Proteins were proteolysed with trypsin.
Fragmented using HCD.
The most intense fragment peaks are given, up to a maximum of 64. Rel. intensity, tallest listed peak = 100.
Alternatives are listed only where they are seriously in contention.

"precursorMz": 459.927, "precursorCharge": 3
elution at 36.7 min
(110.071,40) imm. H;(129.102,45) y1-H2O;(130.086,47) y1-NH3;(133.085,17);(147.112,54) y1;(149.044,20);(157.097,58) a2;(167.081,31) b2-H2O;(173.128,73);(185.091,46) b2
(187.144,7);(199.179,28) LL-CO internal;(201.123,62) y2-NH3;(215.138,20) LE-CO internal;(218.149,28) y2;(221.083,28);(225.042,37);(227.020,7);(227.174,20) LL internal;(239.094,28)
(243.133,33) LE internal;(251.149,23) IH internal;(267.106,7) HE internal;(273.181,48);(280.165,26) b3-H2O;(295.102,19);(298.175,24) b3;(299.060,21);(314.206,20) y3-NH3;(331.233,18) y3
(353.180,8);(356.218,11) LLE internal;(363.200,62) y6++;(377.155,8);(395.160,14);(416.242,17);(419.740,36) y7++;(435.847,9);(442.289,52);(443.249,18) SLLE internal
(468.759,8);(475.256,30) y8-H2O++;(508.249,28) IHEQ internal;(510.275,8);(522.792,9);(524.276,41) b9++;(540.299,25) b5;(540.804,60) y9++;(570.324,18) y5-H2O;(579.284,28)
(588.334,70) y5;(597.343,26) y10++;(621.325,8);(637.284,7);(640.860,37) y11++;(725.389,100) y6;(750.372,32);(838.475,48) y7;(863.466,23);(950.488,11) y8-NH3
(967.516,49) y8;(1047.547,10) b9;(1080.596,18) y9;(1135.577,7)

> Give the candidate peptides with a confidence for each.
#1 PSLLEIHEQLAK - 99%

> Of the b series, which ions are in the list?
b2, b3, b5 and b9.

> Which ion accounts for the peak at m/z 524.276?
m/z 524.276 = b9++; the first 9 residues (PSLLEIHEQ), charge 2+.

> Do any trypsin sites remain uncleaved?
Missed sites: 0.

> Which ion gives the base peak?
The peak at m/z 725.389 belongs to y6, i.e. the last 6 residues (HEQLAK), charge 1+.